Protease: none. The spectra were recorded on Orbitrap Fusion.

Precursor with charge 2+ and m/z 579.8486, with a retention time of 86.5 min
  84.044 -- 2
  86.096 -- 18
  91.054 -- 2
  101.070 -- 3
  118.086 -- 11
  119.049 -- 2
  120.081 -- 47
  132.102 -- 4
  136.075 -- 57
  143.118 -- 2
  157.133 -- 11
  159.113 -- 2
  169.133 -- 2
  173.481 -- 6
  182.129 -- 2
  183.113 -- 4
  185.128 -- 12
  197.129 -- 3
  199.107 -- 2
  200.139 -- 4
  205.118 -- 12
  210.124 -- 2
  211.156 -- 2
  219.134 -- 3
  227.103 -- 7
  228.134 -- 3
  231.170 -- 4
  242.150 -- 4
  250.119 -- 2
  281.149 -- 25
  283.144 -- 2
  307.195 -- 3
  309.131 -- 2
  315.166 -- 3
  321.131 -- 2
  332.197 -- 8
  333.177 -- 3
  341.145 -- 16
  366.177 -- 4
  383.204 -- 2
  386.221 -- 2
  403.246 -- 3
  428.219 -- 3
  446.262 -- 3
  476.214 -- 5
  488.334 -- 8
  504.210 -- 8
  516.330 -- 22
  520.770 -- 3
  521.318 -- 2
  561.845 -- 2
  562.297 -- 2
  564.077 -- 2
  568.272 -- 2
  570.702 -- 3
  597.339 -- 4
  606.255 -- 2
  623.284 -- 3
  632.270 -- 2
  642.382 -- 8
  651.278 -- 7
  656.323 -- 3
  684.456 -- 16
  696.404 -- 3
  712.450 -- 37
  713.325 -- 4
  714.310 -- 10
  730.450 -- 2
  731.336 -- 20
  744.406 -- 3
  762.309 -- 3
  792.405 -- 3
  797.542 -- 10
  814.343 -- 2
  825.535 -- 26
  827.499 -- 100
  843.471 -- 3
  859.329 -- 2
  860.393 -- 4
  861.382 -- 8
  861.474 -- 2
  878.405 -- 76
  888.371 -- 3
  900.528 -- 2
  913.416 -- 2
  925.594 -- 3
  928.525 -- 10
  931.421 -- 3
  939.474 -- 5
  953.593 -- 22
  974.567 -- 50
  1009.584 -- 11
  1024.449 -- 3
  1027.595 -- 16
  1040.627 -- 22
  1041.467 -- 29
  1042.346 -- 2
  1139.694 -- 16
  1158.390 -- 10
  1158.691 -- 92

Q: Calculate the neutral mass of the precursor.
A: Take the m/z, subtract 1.00728, multiply what remains by 2, and you get 1157.683 Da.

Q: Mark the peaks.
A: y(1)+ (132.102) | y(2)+ (231.170) | y(6)+ (730.450) | y(7)+ (827.499) | y(8)+ (974.567) | b(2)+ (185.128) | b(3)+ (332.197) | b(8)+ (928.525) | b(9)+ (1027.595) | b(9)-H2O+ (1009.584) | a(2)+ (157.133) | a(8)+ (900.528) | precursor+ (1158.691) | internal-PER (383.204) | internal-PERIT (597.339) | internal-PERITV (696.404) | imm E-H2O (84.044) | imm L/I (86.096) | imm F (120.081)

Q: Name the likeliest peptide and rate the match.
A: ALFPERITVL
Certainty: confident

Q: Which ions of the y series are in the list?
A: y1, y2, y6, y7 and y8.

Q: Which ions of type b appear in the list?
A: b2, b3, b8 and b9.